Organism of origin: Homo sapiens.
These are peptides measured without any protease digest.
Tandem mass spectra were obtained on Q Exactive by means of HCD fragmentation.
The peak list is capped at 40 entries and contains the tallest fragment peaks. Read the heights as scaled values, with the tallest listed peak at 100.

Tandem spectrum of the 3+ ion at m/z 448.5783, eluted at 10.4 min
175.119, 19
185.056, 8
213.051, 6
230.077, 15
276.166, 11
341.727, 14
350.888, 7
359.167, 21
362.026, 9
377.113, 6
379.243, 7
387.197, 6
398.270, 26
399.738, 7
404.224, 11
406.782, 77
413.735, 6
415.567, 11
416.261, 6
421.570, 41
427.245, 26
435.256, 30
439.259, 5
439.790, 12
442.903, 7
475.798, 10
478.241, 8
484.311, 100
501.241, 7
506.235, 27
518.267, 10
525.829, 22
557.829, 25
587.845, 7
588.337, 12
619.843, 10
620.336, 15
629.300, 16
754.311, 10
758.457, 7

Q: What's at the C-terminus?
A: It is arginine (R).

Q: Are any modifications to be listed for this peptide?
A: Yep: oxidation on M3.

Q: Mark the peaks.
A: 175.119 = y1; 213.051 = b2-NH3; 230.077 = b2; 377.113 = b3; 379.243 = y6^2; 416.261 = y3; 427.245 = prec-CH4SO^3; 442.903 = prec-NH3^3; 475.798 = y8-NH3^2; 484.311 = y8^2; 525.829 = y9-CH4SO^2; 557.829 = y9^2

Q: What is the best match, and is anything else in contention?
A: DNM(+15.99)PLRGKQLR (99%)

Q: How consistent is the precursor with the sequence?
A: -0.7 ppm, based on a calculated m/z of 448.5786.

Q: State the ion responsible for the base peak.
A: Identity of m/z 484.311: y8^2 - the last 8 residues (PLRGKQLR), charge 2+.